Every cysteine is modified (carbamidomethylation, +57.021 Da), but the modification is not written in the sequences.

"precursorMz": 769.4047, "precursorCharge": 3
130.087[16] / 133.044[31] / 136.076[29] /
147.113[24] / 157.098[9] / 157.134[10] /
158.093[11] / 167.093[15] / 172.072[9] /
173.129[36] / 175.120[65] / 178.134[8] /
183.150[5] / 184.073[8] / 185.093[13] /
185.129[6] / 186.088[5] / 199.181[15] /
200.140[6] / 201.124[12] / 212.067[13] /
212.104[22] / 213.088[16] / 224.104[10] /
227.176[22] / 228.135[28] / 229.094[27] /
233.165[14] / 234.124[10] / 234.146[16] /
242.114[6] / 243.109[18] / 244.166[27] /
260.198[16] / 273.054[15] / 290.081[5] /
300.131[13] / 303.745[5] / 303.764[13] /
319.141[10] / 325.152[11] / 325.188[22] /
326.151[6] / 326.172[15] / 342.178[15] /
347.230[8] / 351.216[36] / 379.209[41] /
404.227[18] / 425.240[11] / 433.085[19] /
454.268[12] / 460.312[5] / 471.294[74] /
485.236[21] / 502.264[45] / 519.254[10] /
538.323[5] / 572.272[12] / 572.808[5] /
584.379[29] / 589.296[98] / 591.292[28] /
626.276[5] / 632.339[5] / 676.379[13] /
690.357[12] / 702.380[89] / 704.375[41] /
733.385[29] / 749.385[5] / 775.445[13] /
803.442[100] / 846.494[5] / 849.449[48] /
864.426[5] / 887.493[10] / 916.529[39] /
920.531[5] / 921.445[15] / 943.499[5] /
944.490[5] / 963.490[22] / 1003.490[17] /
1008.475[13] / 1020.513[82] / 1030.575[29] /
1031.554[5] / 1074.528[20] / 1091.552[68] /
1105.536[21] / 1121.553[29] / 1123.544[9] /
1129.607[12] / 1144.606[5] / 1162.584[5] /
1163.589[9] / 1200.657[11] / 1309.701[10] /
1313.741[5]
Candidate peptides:
1. IAGHPDIVINNAAGNFISPTER | confident
PTMs: none; Chemical formula: C101H160N30O32; Calculated monoisotopic mass: 2305.1815 Da; Precursor error: +4.7 ppm; Explained intensity: 61%; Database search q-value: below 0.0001; Organism: Equus caballus; Residues the ladder does not order: I1-A2, G3-H4, P5-D6, P19-E21
Assigned peaks:
* 157.098 = internal-SP-28
* 157.134 = a2
* 158.093 = y1-17
* 172.072 = internal-GN
* 173.129 = internal-IS-28
* 175.120 = y1
* 185.093 = internal-SP
* 185.129 = b2
* 186.088 = internal-NA
* 200.140 = internal-IN-28
* 201.124 = internal-IS
* 213.088 = internal-PD
* 228.135 = internal-IN
* 229.094 = internal-NN
* 243.109 = internal-AGN
* 300.131 = internal-NNA
* 319.141 = internal-GNF
* 326.172 = internal-PDI
* 342.178 = internal-INN
* 351.216 = a4
* 379.209 = b4
* 425.240 = internal-PDIV
* 485.236 = y4-17
* 502.264 = y4
* 538.323 = internal-PDIVI
* 572.272 = y5-17
* 572.808 = b11^2
* 589.296 = y5
* 591.292 = b6
* 676.379 = a7
* 702.380 = y6
* 704.375 = b7
* 775.445 = a8
* 803.442 = b8
* 849.449 = y7
* 916.529 = b9
* 963.490 = y8
* 1003.490 = y9-17
* 1020.513 = y9
* 1030.575 = b10
* 1074.528 = y10-17
* 1091.552 = y10
* 1144.606 = b11
* 1162.584 = y11

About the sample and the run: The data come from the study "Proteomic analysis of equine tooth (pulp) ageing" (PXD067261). Species: Equus caballus. Sample details: material: dental pulp of cheek tooth; extract: guanidine hydrochloride extract. Enzymatic digestion was performed using trypsin. Mass spectrometer used: Q Exactive HF.